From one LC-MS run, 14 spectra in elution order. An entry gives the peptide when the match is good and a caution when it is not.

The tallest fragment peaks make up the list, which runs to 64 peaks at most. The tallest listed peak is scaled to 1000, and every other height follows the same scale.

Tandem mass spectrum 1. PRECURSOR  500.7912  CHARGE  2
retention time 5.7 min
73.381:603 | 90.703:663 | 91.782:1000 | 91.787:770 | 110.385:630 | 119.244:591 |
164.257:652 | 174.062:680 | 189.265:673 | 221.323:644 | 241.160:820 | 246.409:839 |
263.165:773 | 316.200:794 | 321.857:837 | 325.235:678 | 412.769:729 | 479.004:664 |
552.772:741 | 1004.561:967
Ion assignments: nothing assigned
Interpretation: unidentified

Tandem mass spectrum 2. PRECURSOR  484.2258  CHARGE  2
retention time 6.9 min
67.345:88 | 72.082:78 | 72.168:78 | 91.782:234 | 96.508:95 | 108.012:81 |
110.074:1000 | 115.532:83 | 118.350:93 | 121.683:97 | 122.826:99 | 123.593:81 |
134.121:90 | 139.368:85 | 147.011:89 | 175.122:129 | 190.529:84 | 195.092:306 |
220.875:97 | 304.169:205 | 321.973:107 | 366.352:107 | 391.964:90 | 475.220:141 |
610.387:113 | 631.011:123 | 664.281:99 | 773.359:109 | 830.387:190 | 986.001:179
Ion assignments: nothing assigned
Interpretation: no reliable match

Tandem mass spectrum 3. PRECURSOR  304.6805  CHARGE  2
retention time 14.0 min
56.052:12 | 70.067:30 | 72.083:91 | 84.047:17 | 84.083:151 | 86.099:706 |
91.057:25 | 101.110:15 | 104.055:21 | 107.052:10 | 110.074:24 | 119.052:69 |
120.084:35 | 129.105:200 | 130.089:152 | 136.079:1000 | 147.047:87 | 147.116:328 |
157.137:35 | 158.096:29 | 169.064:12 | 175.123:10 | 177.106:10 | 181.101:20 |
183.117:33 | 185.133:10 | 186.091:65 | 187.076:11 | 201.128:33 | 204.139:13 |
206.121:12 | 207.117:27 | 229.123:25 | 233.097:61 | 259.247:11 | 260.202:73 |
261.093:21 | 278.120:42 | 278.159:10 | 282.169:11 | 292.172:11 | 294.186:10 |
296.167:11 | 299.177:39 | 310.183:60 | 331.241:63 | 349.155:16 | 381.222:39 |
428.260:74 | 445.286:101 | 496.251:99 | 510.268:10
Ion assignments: nothing assigned
Interpretation: unidentified

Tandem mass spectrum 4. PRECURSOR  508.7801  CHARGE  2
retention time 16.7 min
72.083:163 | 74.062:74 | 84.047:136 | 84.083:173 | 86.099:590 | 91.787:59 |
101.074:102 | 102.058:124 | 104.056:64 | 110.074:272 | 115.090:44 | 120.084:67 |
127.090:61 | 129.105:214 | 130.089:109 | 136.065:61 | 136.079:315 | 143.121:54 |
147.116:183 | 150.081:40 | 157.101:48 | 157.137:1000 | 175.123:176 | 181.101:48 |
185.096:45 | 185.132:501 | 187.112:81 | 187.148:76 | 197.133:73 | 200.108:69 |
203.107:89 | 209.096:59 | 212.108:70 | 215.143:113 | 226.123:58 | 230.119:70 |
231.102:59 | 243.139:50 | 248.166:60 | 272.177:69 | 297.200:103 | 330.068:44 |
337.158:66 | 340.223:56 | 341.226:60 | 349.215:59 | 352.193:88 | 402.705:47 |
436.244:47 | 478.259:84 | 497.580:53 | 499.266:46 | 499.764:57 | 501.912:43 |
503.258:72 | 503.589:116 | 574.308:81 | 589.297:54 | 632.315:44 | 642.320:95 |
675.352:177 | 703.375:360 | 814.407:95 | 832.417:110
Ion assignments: nothing assigned
Interpretation: unidentified

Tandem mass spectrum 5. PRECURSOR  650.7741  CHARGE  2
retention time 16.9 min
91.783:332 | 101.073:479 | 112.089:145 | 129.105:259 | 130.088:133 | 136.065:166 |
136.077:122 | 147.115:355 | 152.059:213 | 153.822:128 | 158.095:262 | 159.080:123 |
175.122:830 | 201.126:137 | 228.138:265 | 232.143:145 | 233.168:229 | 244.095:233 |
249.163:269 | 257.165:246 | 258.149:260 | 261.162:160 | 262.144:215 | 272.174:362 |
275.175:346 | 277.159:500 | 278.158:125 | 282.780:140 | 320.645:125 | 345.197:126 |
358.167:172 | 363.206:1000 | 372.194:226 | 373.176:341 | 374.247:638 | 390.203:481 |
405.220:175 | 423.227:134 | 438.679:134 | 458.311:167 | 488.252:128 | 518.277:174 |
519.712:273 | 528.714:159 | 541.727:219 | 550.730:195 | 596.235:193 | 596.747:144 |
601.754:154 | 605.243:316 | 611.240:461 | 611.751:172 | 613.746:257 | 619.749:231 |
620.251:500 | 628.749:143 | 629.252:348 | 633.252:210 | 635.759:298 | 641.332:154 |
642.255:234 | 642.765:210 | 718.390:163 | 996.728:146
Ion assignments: nothing assigned
Interpretation: no reliable match

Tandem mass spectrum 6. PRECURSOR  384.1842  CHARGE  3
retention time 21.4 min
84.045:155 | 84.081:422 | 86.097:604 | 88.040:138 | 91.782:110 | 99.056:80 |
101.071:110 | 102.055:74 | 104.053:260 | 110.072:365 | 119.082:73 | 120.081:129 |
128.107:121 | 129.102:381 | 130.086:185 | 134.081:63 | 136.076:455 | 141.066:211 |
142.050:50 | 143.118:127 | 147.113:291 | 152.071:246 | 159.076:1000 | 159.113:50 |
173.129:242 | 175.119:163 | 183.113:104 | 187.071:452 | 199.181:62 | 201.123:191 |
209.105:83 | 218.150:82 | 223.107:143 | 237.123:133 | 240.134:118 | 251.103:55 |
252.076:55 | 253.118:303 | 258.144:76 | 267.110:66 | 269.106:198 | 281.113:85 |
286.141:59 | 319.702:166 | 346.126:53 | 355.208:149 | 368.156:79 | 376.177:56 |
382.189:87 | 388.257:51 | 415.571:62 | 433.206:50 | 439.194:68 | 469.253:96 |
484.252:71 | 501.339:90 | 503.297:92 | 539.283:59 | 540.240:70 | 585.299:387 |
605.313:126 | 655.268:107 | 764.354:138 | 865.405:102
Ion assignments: nothing assigned
Interpretation: not identified

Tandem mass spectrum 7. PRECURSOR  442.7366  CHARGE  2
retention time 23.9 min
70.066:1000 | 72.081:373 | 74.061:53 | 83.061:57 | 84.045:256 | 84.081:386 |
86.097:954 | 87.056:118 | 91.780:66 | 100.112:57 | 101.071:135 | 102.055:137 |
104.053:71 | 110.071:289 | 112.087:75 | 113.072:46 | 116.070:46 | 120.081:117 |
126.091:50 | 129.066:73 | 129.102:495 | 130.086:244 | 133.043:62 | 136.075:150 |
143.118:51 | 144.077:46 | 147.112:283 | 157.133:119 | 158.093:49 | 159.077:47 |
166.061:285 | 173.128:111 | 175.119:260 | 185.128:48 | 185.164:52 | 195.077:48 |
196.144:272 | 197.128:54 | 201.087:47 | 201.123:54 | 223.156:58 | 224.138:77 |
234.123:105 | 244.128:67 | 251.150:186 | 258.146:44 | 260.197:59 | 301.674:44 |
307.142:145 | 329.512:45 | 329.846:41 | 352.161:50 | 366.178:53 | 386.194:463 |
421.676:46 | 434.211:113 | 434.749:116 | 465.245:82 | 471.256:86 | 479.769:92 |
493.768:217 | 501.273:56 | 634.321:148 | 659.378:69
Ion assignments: 147.11 = y1 +K, 307.14 = y2 +C(cam), 634.32 = y5 +DVL, 386.19 = y6^2+ +H, 251.15 = b2 +IH, 366.18 = b3 +D, 465.25 = b4 +V, 129.10 = y1-18, 130.09 = y1-17, 223.16 = a2, 352.16 = int HDV, 72.08 = Imm-V, 84.08 = Imm-K-17, 86.10 = Imm-L/I, 110.07 = Imm-H, 133.04 = Imm-C(cam)
Interpretation: IHDVLC(cam)K
Probability: 85%
Calculated mass: 883.4586 Da
Precursor error: +0.1 ppm
Species: Mus musculus
Residues the ladder does not order: none

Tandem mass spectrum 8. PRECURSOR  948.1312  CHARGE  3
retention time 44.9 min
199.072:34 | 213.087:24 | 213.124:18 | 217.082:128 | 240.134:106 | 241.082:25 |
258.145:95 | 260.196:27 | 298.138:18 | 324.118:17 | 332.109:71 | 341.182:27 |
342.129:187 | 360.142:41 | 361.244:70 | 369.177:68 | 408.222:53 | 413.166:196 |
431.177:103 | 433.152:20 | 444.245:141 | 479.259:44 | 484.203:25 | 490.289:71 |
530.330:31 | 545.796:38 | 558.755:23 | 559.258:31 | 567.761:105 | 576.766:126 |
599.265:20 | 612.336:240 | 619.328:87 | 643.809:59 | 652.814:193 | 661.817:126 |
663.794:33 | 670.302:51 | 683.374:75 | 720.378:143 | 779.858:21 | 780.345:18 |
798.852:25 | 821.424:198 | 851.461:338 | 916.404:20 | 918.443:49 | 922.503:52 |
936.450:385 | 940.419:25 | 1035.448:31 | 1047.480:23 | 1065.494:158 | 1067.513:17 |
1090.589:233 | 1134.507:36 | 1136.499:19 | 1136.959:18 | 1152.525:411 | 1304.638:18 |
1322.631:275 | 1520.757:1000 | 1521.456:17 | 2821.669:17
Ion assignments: nothing assigned
Interpretation: not identified

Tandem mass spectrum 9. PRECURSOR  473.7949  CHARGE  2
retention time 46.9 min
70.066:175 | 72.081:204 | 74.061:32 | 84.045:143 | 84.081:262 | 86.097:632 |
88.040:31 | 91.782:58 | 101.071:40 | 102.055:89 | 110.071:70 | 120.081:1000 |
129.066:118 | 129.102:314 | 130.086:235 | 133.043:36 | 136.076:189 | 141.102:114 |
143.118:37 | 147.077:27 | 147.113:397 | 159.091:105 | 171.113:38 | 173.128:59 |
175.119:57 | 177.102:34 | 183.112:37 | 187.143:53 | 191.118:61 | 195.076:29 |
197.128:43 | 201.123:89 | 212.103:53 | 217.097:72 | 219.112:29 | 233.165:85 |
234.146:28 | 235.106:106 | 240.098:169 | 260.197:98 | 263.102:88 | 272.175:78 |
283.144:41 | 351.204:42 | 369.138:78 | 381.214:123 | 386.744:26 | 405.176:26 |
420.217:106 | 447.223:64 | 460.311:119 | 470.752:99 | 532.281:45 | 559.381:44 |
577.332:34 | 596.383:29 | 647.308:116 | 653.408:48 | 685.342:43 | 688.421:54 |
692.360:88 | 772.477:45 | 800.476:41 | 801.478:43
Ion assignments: nothing assigned
Interpretation: none found

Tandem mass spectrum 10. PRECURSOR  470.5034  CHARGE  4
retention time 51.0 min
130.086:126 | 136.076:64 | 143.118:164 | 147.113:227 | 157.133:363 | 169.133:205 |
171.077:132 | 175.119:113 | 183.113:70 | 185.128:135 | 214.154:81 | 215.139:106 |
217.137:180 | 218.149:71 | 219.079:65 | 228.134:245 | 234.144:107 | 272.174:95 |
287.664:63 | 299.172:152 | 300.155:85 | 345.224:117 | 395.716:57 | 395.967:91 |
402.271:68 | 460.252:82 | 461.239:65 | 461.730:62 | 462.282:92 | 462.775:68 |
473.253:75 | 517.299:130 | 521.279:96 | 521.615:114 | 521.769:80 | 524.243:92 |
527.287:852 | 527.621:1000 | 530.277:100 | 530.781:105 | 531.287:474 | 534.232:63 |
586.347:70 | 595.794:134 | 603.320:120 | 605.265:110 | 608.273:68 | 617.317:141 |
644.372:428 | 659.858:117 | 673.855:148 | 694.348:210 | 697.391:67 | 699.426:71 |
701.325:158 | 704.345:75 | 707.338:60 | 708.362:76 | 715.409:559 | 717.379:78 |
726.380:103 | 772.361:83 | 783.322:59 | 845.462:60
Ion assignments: nothing assigned
Interpretation: none found

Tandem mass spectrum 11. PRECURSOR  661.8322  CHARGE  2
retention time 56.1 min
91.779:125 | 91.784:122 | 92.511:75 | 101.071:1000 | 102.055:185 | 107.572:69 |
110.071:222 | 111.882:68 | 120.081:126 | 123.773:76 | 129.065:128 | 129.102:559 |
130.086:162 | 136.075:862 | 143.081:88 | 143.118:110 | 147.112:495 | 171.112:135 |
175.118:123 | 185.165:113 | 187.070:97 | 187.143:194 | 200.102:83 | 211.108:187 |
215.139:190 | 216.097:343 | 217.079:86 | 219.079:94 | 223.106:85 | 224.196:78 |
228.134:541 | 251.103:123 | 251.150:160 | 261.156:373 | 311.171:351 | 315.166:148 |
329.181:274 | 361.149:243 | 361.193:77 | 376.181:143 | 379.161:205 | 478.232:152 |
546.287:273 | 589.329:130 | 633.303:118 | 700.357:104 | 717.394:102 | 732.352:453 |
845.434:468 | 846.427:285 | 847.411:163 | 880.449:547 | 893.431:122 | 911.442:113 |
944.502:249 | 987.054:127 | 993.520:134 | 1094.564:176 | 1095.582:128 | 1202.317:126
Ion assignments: nothing assigned
Interpretation: no peptide assigned

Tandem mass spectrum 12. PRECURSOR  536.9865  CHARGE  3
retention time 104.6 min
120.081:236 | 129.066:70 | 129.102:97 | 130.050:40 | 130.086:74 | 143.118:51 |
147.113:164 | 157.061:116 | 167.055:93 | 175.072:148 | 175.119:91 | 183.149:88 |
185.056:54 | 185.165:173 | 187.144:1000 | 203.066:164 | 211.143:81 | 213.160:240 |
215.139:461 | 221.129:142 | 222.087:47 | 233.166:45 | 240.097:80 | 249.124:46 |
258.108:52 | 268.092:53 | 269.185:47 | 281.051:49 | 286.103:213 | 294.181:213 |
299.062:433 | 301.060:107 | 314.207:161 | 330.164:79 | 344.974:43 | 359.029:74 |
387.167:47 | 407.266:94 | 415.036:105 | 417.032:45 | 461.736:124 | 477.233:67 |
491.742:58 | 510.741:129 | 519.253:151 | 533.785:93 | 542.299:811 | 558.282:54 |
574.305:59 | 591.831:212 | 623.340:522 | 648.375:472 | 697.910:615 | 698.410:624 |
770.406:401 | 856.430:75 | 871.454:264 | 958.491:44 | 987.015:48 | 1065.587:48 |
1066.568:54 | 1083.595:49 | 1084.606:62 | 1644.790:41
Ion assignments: nothing assigned
Interpretation: unassigned

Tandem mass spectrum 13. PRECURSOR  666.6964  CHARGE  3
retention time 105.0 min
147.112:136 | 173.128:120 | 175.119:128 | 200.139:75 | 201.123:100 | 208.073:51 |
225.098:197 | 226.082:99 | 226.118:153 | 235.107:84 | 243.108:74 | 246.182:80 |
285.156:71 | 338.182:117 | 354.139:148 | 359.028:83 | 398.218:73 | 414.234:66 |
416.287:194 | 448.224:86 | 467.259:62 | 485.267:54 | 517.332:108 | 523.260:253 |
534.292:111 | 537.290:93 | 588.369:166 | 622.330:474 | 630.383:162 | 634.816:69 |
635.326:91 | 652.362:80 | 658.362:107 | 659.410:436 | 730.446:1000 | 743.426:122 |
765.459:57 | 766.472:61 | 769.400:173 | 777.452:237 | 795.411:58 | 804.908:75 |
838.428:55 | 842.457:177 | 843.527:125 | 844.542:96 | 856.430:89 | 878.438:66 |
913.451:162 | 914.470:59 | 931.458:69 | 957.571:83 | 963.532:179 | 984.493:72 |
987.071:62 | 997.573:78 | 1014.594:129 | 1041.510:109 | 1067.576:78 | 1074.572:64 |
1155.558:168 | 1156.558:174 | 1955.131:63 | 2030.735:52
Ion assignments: nothing assigned
Interpretation: no peptide assigned

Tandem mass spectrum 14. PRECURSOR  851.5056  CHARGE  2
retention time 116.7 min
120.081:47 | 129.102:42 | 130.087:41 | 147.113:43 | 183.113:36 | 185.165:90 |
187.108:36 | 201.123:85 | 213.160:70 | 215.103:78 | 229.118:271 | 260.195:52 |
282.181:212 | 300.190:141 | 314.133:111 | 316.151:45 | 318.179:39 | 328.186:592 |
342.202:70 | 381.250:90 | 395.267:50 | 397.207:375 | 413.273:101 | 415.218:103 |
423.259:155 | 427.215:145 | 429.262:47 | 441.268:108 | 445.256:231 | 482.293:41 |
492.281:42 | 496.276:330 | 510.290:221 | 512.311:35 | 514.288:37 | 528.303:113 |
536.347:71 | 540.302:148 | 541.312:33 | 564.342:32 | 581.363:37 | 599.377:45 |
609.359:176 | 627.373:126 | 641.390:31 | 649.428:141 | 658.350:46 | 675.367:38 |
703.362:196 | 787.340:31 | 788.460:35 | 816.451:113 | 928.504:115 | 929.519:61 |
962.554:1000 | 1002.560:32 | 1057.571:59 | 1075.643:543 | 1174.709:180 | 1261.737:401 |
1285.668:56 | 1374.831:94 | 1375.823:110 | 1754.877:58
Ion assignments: 147.11 = y1 +K, 260.20 = y2 +I, 423.26 = y3 +Y, 536.35 = y4 +L, 649.43 = y5 +L, 962.55 = y8 +PTD, 1075.64 = y9 +I, 1174.71 = y10 +V, 1261.74 = y11 +S, 1374.83 = y12 +L, 229.12 = b2 +LD, 328.19 = b3 +V, 441.27 = b4 +L, 528.30 = b5 +S, 627.37 = b6 +V, 129.10 = y1-18, 130.09 = y1-17, 510.29 = b5-18, 609.36 = b6-18, 201.12 = a2, 300.19 = a3, 413.27 = a4, 599.38 = a6, 185.17 = int VL-28, 187.11 = int SV, 213.16 = int VL, 215.10 = int DV, 314.13 = int PTD, 342.20 = int DLL, 415.22 = int DVLS, 427.22 = int IPTD, 540.30 = int PTDLL, 703.36 = int PTDLLY, 1375.82 = y12 isotope
Interpretation: LDVLSVIPTDLLYIK
Probability: 99%
Calculated mass: 1700.9964 Da
Precursor error: +0.1 ppm
Species: Mus musculus
Residues the ladder does not order: L1-D2, P8-D10

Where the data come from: The sample originates from Mus musculus. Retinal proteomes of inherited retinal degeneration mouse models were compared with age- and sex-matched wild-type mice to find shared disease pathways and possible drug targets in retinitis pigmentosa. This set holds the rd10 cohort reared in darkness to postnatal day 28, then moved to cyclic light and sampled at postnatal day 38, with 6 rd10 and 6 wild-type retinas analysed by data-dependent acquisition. Recorded for this sample: material: retina; genotype: wild type; health: healthy; time: postnatal day 38; setting: dark rearing to postnatal day 28, then cyclic light rearing for 9 days; sex: female. The peptides come from proteins digested with trypsin. Instrument = Q Exactive; fragmentation = HCD.